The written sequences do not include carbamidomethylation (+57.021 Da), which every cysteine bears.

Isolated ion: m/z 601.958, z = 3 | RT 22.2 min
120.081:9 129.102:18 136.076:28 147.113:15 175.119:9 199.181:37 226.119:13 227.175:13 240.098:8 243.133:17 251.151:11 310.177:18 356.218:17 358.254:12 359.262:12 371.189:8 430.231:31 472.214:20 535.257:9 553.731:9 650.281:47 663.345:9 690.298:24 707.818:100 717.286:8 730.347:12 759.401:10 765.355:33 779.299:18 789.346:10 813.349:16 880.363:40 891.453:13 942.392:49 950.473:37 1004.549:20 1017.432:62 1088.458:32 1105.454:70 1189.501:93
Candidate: LIYPQTAHDYEYYK, probability 0.99
Molecular formula: C86H118N18O25
Theoretical neutral mass: 1802.8516 Da
Explained intensity: 57%
Protein: Uncharacterized protein (PPAR00522_LOCUS12473, A0A7S0V6V9)
Order not fixed by the main ion series: P4-Q5, Y10-Y12
Peak assignments: {"y1 +K": 147.113, "y2 +Y": 310.177, "y5 +YEY": 765.355, "y6 +D": 880.363, "y7 +H": 1017.432, "y8 +A": 1088.458, "y9 +T": 1189.501, "y11^2 +PQ": 707.818, "y11^3": 472.214, "y12^2 +Y": 789.346, "b2 +LI": 227.175, "y1-H2O": 129.102, "y10-H2O^2": 650.281, "a2": 199.181, "internal-PQ": 226.119, "immonium Y": 136.076}

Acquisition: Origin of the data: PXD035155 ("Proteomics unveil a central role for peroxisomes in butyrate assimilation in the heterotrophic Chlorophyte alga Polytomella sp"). The sample under study is from Polytomella sp. SAG 198.80. The sample: strain: SAG 198.80; material: cells; medium: HBP medium with butyrate (1 gC/L); time: exponential growth phase. Proteins were proteolysed with trypsin. Recorded on Q Exactive HF.